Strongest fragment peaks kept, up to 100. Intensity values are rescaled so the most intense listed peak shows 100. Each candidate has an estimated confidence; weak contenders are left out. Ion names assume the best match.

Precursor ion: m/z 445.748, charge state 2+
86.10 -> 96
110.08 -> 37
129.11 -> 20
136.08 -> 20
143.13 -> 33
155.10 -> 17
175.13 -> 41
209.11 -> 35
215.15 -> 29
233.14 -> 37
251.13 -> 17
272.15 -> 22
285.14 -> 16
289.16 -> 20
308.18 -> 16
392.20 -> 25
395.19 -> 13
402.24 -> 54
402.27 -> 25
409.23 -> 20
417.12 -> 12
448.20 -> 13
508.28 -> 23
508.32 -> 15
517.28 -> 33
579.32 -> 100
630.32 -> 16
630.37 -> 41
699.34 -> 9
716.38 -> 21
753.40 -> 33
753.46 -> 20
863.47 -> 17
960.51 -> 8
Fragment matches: 289.16 (y2), 402.24 (y3), 517.28 (y4), 630.37 (y5), 699.34 (b6-NH3)
Matches:
1) M(ox)LLDINR (prob. 98%)
Modified residues: oxidation on M1
Calculated monoisotopic mass: 889.4691 Da
Share of listed intensity explained: 17%
Bond coverage: 4 of 6
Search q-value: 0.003

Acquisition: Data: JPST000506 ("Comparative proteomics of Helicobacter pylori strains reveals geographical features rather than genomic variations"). Sample conditions: organism: Helicobacter pylori. Digestion was done with trypsin.